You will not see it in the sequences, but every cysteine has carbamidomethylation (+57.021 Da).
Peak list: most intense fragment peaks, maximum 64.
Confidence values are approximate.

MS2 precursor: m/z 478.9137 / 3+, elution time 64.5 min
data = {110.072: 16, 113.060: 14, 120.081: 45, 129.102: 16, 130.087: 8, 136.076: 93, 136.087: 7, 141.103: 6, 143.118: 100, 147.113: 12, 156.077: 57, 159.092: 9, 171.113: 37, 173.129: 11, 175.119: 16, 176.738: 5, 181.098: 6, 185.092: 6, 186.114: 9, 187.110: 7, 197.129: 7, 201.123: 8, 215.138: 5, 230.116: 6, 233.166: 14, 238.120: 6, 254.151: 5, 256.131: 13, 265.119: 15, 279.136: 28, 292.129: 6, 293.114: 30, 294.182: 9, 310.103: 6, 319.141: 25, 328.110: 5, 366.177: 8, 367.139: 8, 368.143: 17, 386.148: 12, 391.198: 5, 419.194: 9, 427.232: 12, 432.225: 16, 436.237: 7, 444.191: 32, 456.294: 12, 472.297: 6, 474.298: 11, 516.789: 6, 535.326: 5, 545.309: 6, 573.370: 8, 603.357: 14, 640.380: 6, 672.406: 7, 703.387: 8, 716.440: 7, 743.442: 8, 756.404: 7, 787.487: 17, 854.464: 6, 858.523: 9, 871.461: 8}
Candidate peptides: {"GIYETPAGTILYH": "confident"}
Molecular formula: C67H99N15O20
Theoretical neutral mass: 1433.7191 Da
Error: +0.1 ppm
Protein: Argininosuccinate synthase (ASS1, P00966)
Taxon: Homo sapiens
Residues whose order the peaks leave open: G1-I2, Y3-T5, P6-T9
Assigned peaks: immonium H 110.072 | immonium Y 136.076 | a2 143.118 | y1 156.077 | b2 171.113 | int TI-H2O 197.129 | int TI 215.138 | int AGT 230.116 | int YE-CO 265.119 | int YE 293.114 | y2 319.141 | y8-H2O(2+) 427.232 | y3 432.225 | y8(2+) 436.237 | y4 545.309 | y7-H2O 756.404 | y8 871.461

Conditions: The material is from Homo sapiens. Sample conditions: material: laser-microdissected kidney biopsy tissue (FFPE); clinical group: idiopathic nephrotic syndrome. Protease: trypsin. Instrument: Orbitrap Exploris 480 (fragmentation by HCD).